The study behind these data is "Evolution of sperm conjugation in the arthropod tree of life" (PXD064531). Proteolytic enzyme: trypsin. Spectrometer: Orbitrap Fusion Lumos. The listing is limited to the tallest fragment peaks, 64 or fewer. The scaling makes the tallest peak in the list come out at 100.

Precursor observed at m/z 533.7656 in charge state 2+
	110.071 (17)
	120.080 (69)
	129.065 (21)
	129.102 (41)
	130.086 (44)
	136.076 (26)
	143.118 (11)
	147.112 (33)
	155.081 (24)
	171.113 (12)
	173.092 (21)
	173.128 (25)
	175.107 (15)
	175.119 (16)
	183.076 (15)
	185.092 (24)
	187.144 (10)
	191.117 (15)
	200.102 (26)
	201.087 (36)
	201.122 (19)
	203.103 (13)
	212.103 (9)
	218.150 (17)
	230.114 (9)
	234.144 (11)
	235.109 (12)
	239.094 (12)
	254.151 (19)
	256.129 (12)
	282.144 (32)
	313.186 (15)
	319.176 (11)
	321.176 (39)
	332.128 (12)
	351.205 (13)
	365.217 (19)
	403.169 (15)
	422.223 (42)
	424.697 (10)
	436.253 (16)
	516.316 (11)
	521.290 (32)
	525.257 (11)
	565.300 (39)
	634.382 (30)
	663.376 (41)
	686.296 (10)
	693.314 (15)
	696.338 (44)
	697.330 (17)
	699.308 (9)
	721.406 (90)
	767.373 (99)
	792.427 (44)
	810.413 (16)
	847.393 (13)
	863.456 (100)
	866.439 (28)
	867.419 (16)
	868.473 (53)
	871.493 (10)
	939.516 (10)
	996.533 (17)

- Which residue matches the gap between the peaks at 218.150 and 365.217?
  The observed gap, 147.067, agrees with the residue mass of phenylalanine (F), 147.068.

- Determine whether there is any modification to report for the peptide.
  Nope.

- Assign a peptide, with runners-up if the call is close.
  #1 EAVAMEAFAK - 99%

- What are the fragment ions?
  [(120.08, "imm. F"), (129.10, "y1-H2O"), (130.09, "y1-NH3"), (147.11, "y1"), (173.09, "a2"), (183.08, "b2-H2O"), (201.09, "b2"), (201.12, "y2-NH3"), (218.15, "y2"), (282.14, "b3-H2O"), (332.13, "internal-AME"), (365.22, "y3"), (436.25, "y4"), (525.26, "prec-NH3 2+"), (565.30, "y5"), (696.34, "y6"), (767.37, "y7"), (866.44, "y8")]
Probably co-isolated: AGAFSLVTSSK (2+), giving b2 129.07, b3 200.10, y2 234.14, y3 321.18, y4 422.22, y5 521.29, y7 721.41, y8 868.47, y9 939.52, y10 996.53